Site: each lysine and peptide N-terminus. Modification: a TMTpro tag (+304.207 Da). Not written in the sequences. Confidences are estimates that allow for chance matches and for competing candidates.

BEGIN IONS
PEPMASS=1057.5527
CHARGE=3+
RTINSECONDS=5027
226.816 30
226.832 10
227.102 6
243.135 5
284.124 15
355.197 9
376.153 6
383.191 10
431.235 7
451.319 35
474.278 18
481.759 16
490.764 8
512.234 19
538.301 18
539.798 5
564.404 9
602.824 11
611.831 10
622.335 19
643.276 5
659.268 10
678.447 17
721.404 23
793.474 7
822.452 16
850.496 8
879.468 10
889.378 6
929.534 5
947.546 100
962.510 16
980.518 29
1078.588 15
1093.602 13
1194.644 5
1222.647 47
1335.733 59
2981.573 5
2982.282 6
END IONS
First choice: TTDVTGTIELPEGVEM[Oxidation]VMPGDNIK
Chance of being right: 0.99
Other contenders: -
Monoisotopic mass: 3169.6384 Da; Precursor mass error: -0.7 ppm; Share of listed intensity explained: 79%
Annotation:
451.319,y1
564.404,y2
678.447,y3
793.474,y4
850.496,y5
947.546,y6
474.278,y6 2+
1078.588,y7
539.798,y7 2+
622.335,b3
721.404,b4
822.452,b5
879.468,b6
980.518,b7
1093.602,b8
1222.647,b9
1335.733,b10
929.534,y6-H2O
962.510,b7-H2O
1194.644,a9
227.102,internal PE
243.135,internal IE
284.124,internal PEG
376.153,internal VEM[Oxidation]
383.191,internal PEGV
512.234,internal PEGVE
659.268,internal PEGVEM[Oxidation]

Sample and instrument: Proteins were digested with trypsin. Note that the instrument was Orbitrap Fusion Lumos.